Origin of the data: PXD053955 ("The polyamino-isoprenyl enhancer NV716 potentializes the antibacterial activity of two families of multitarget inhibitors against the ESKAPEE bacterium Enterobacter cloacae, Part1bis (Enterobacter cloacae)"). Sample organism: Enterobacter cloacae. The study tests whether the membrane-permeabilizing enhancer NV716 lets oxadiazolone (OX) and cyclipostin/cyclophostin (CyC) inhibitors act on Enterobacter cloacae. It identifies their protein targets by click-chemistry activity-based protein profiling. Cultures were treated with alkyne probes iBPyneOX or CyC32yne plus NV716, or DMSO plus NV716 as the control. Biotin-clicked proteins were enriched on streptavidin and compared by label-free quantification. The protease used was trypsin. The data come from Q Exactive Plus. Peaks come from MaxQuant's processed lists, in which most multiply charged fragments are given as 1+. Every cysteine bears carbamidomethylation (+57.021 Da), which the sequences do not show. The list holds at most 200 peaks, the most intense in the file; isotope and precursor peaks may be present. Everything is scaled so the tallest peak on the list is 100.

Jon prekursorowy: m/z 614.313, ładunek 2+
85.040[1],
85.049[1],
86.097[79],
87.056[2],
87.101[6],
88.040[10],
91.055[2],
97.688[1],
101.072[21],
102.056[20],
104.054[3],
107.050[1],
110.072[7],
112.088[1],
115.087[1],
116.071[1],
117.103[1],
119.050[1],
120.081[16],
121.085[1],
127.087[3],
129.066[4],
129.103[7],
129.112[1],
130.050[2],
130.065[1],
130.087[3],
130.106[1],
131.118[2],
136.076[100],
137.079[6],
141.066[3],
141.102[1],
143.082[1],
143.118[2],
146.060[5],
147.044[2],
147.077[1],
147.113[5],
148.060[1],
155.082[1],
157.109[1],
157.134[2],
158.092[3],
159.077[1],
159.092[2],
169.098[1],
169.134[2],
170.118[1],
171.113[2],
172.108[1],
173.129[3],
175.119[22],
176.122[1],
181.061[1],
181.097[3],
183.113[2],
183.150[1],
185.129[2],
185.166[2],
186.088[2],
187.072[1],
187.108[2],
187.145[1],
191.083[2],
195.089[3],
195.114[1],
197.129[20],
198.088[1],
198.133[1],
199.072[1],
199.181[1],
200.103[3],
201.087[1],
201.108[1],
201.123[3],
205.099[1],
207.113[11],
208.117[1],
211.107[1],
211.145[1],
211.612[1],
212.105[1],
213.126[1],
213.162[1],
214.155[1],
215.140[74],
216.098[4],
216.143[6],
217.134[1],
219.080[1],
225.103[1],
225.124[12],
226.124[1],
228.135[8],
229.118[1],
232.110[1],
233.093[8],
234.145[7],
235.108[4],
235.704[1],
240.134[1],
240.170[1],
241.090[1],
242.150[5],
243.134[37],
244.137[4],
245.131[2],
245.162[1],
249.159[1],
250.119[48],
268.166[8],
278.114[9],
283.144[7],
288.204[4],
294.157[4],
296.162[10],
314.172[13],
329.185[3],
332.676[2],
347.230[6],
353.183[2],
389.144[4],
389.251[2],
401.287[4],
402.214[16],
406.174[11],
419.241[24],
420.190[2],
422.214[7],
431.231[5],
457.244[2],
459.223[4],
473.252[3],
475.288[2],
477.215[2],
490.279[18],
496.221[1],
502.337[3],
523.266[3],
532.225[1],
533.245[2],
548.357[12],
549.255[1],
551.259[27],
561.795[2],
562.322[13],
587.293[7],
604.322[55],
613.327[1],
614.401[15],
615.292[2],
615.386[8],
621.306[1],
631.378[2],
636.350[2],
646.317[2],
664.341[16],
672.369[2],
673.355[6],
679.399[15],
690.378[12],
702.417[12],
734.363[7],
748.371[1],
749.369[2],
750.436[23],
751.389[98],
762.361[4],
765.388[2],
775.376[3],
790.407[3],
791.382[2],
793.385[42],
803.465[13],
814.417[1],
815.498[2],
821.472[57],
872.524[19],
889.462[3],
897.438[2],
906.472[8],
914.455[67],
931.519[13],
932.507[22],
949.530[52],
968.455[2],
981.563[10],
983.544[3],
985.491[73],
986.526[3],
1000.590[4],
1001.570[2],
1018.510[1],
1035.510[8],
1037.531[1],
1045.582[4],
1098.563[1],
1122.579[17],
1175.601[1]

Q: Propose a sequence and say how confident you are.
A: ELAYFNAPFR
How sure: 99%
Lower-ranked matches: none found

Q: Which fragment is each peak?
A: 86.097 is immonium L/I | 87.056 is immonium N | 87.101 is immonium L/I M+1 | 102.056 is a1 | 112.088 is immonium R-NH3 | 120.081 is immonium F | 121.085 is immonium F M+1 | 136.076 is immonium Y | 137.079 is immonium Y M+1 | 141.102 is int(AP-CO) | 157.109 is y1-H2O | 157.134 is int(LA-CO) | 158.092 is y1-NH3 | 169.098 is int(AP) | 175.119 is y1 | 176.122 is y1 M+1 | 185.129 is int(LA) | 186.088 is int(NA) | 207.113 is int(AY-CO) | 208.117 is int(AY-CO) M+1 | 215.140 is a2 | 216.143 is a2 M+1 | 217.134 is int(PF-CO) | 225.124 is b2-H2O | 235.108 is int(AY) | 243.134 is b2 | 244.137 is b2 M+1 | 245.131 is int(PF) | 296.162 is b3-H2O | 314.172 is b3 | 402.214 is y3-NH3 | 419.241 is y3 | 459.223 is b4-H2O | 473.252 is y4-NH3 | 490.279 is y4 | 496.221 is int(AYFN) | 587.293 is y5-NH3 | 604.322 is y5 | 734.363 is y6-NH3 | 751.389 is y6 | 791.382 is b7-H2O | 914.455 is y7 | 985.491 is y8

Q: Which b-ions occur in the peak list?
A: b2 and b3.

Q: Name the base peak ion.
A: mz=136.076; ion=immonium Y; description=the immonium ion of tyrosine

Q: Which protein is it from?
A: DUF2891 domain-containing protein (N7383_06120, A0AAW6S3U7), residues 95 to 104; it is shared, with other genes numbering 5.